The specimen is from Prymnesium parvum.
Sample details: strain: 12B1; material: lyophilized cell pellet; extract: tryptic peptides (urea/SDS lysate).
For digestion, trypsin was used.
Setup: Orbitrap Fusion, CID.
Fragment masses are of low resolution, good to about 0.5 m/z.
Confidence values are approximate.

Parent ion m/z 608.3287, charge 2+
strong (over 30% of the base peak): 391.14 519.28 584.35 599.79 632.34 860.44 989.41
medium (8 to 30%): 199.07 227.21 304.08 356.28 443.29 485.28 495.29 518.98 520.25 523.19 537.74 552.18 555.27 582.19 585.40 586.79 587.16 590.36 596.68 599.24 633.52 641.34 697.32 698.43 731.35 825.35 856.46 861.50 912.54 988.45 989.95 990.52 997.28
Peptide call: ILEEVLQSER
Chance of being right: 0.99
Elemental formula: C52H90N14O19
Monoisotopic mass: 1214.6507 Da
Backbone bonds with an ion: 7 of 9
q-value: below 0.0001
Protein match: Uncharacterized protein (AB1Y20_018941, A0AB34JT83)
Organism: Prymnesium parvum
Neutral mass: 1214.643 Da
Explained peaks: 599.79 [p-H2O++], 632.34 [y5+], 391.14 [y3+], 989.41 [y8+], 584.35 [b5+], 860.44 [y7+], 519.28 [y4+], 697.32 [b6+], 825.35 [b7+], 227.21 [b2+], 731.35 [y6+], 633.52 [y5+ iso1], 356.28 [b3+], 199.07 [a2+], 585.40 [b5+ iso1], 912.54 [b8+], 304.08 [y2+], 495.29 [y8++], 698.43 [b6+ iso1], 861.50 [y7+ iso1], 485.28 [b4+]